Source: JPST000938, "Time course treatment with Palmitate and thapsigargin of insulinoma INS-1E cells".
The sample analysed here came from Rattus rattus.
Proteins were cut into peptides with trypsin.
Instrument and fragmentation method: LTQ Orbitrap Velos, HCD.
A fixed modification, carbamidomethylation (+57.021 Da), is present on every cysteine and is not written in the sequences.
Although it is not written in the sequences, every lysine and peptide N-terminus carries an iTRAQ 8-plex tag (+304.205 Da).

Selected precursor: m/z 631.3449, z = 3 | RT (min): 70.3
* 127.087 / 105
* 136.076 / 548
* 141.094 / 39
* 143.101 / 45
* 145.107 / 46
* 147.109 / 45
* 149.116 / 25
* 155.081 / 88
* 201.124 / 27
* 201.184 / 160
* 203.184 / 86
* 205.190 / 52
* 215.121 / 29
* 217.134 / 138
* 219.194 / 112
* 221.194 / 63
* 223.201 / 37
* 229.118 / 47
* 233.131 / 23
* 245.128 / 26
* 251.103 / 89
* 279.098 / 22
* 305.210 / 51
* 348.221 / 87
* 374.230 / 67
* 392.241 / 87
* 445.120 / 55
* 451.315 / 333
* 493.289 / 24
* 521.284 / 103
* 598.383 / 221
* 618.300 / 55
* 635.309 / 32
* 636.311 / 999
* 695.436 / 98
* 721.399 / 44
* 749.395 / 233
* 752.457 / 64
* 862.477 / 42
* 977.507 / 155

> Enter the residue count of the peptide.
Length: 11 residues.

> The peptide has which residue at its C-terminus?
Lysine, i.e. K.

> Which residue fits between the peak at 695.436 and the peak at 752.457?
The residue matching the gap of 57.021 is glycine (G), residue mass 57.021.

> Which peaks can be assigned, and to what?
mz,ion
451.315,y1+ +K
598.383,y2+ +F
695.436,y3+ +P
348.221,y3++
752.457,y4+ +G
392.241,b1+ +S
521.284,b2+ +E
636.311,b3+ +D
749.395,b4+ +I
862.477,b5+ +L
977.507,b6+ +D
618.300,b3-H2O+
493.289,a2+
721.399,a4+
127.087,internal-GP-CO
155.081,internal-GP
201.124,internal-DI-CO
217.134,internal-PF-CO
229.118,internal-DI
245.128,internal-PF
251.103,internal-DY-CO
279.098,internal-DY
136.076,immonium Y
305.210,intact tag

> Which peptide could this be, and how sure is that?
SEDILDYGPFK [firm, 99%]

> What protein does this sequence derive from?
Dolichyl-diphosphooligosaccharide--protein glycosyltransferase subunit 1 (Rpn1, P07153, Rattus norvegicus), residues 192 to 202.